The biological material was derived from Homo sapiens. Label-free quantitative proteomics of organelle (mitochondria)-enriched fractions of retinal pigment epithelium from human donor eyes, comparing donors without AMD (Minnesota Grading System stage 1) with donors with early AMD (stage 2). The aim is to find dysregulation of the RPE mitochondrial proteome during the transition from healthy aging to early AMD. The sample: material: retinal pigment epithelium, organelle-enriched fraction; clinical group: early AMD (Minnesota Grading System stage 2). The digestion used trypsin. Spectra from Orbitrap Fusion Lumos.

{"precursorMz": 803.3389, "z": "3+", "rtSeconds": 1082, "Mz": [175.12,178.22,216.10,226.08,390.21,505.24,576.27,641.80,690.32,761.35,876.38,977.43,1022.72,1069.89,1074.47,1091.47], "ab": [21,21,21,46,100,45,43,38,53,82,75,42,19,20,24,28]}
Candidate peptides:
1. ENEDGKEKEEENTDANADAGSR (90%)
Modifications: none | Calculated mass: 2407.0007 Da | Error: -2.4 ppm | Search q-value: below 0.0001 | Taxon: Homo sapiens | Order not fixed by the main ion series: E1-E11, A19-S21
Fragment assignments: {"y1": 175.12, "a2": 216.10, "b2-H2O": 226.08, "y4": 390.21, "y5": 505.24, "y6": 576.27, "y7": 690.32, "y8": 761.35, "y9": 876.38, "y10": 977.43, "y11": 1091.47}